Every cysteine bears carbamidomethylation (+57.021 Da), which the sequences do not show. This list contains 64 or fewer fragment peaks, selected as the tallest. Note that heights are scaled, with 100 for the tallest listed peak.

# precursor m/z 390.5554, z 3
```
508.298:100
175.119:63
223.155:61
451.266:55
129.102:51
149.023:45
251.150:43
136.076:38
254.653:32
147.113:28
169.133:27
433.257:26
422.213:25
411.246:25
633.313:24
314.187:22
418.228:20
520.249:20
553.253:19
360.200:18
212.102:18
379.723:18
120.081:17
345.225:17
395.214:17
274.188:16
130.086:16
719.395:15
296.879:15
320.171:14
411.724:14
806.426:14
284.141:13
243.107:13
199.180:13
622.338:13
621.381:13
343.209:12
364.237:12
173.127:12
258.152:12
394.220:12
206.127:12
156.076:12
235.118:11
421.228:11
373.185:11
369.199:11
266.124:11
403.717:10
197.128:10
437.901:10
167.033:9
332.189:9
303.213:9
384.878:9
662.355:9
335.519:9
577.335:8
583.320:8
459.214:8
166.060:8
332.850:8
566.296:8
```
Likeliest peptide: HIISPNPHVR
Match probability: 0.99
Alternatives: -
Molecular formula: C52H84N18O13
Explained intensity: 45%
Backbone bonds with an ion: 8 of 9
Species: Homo sapiens
Fragment matches: y_4 (508.298); y_1 (175.119); a_2 (223.155); b_4 (451.266); b_2 (251.150); y_4(2+) (254.653); b_4-H2O (433.257); y_3 (411.246); y_6(2+) (360.200); internal PN (212.102); y_2 (274.188); y_6 (719.395); y_7 (806.426); y_5 (622.338); b_3 (364.237); y_3-NH3 (394.220); y_3(2+) (206.127); internal PH (235.118); y_7(2+) (403.717); precursor-NH3(3+) (384.878); b_6 (662.355)

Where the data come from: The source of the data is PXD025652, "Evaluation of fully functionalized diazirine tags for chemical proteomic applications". In terms of species, the sample is from Homo sapiens. Photo-affinity labeling with fully functionalized diazirine tags was used to compare the proteins captured by different tags and probes in human cells. Labeled proteins were enriched on streptavidin and quantified by TMT 10-plex proteomics. Enzyme: trypsin. Spectra were acquired by HCD fragmentation; the instrument was Orbitrap Fusion Lumos.